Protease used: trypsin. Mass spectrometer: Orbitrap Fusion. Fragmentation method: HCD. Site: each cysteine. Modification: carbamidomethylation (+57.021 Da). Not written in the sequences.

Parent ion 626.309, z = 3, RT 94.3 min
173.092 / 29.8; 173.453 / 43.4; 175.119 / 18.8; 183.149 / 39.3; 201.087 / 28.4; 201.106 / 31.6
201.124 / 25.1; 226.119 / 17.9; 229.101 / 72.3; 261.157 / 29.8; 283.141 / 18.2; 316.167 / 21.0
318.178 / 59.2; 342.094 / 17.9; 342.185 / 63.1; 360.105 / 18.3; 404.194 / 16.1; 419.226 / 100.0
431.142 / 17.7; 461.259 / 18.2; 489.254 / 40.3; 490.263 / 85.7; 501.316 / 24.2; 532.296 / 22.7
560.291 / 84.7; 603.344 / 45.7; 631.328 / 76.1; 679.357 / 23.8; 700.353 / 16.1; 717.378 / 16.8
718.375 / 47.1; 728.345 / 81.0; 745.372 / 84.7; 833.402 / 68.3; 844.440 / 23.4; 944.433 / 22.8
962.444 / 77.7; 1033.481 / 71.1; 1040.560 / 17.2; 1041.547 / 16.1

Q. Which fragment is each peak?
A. y2 261.157 | y3 318.178 | y4 419.226 | y5 490.263 | y6 603.344 | y7 718.375 | y8 833.402 | y9 962.444 | y10 1033.481 | b2 229.101 | b3 342.185 | b4 489.254 | b5 560.291 | b6 631.328 | b7 745.372 | b8 844.440 | y9-H2O 944.433 | b7-NH3 728.345 | a2 201.106 | a4 461.259 | a5 532.296 | a7 717.378 | internal AT 173.092 | internal AE 201.087 | internal EDD-H2O 342.094 | internal EDD 360.105 | internal FAAN 404.194 | internal AEDD 431.142

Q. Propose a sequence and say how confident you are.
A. PMIFAANVAEDDLATGNK [0.99]

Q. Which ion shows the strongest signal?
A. At m/z 419.226: y4, corresponding to the last 4 residues (TGNK), charge 1+.

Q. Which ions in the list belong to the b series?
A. b2, b3, b4, b5, b6, b7 and b8.